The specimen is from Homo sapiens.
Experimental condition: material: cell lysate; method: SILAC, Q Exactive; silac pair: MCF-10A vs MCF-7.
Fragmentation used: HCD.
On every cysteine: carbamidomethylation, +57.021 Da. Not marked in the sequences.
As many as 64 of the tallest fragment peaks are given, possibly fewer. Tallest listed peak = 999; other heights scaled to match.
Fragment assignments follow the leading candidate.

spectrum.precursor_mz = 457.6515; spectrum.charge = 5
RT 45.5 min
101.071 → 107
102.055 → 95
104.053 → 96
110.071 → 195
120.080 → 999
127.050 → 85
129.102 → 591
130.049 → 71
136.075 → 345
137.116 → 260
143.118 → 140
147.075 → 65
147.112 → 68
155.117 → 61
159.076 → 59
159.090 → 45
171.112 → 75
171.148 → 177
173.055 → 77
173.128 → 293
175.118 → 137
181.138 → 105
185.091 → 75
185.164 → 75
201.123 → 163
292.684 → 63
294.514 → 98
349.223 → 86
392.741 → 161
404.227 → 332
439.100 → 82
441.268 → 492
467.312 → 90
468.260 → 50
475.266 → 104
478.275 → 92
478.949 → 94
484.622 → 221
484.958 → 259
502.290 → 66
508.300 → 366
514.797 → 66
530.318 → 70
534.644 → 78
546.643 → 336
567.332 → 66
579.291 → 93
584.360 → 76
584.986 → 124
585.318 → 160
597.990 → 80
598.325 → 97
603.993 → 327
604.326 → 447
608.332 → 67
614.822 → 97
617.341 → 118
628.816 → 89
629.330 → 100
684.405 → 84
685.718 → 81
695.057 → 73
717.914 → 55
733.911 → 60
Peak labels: 120.080 -> b3-H2O++ | 441.268 -> y8++ | 604.326 -> y17+++ M+1 | 508.300 -> y14+++ | 546.643 -> y15+++ | 404.227 -> b4 | 603.993 -> y17+++ | 173.128 -> internal SI-CO | 484.958 -> y13+++ M+1 | 484.622 -> y13+++ | 201.123 -> internal SI | 392.741 -> y7++ | 585.318 -> y16+++ M+1 | 143.118 -> internal AV-CO | 175.118 -> y1 | 584.986 -> y16+++ | 475.266 -> b5 | 294.514 -> y8+++ | 579.291 -> b12++ | 628.816 -> b13++ | 349.223 -> y6++ | 173.055 -> internal GD | 584.360 -> y5 | 185.091 -> internal PS | 171.112 -> internal AV | 567.332 -> y5-NH3 | 514.797 -> y9++ | 292.684 -> y5++ | 717.914 -> y13-NH3++
Call: KAGFAGDDAPRAVFPSIVGRPR, 99%
Mods: none | Theoretical neutral mass: 2283.2236 Da | Explained intensity: 60% | Observed mass: 2283.221 Da | Stretches of unproven order: K1-F4, P10-A12, V18-P21